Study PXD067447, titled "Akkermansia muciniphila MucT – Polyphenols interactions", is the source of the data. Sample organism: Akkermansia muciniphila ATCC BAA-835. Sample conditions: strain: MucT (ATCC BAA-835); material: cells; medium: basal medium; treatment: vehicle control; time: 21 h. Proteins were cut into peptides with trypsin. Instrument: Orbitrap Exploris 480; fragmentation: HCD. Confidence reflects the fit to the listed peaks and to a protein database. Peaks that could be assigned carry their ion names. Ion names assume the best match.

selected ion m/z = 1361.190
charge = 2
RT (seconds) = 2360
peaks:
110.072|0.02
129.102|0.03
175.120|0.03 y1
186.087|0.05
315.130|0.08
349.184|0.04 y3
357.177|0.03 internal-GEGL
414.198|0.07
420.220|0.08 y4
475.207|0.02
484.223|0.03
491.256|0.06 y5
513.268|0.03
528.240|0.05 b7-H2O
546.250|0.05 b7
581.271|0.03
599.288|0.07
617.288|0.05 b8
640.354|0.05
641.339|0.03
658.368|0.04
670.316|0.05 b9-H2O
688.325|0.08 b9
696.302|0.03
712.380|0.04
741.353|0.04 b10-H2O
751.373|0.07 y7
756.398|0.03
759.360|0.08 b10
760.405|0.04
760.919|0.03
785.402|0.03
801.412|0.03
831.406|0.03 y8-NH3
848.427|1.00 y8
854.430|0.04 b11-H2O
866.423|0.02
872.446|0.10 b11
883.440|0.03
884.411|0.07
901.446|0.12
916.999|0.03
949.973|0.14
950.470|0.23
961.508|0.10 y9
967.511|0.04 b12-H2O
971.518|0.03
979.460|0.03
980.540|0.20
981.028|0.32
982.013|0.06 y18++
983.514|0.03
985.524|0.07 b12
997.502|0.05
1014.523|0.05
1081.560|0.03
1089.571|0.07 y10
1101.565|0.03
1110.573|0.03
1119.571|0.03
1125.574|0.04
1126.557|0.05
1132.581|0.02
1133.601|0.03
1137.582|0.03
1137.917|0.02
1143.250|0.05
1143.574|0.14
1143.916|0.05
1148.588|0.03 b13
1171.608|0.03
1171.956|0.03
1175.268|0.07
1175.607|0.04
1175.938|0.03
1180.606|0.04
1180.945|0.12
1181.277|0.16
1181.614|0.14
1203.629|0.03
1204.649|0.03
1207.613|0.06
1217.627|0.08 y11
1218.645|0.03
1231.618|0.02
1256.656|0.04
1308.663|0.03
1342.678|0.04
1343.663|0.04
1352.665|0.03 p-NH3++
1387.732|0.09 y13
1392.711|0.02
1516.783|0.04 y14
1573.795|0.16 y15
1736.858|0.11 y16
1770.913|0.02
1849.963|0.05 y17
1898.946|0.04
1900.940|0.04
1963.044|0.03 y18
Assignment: AAASSGTAAALLYGEGLQQLPPYAASSR [90%]
Modifications: none; Explained intensity: 43%; Cleavages seen: 18 of 27; From protein: Glycosyl hydrolase family 98 putative carbohydrate-binding module domain-containing protein (Amuc_0026, B2UL84); Position in protein: 150-177; Measured neutral mass: 2720.365 Da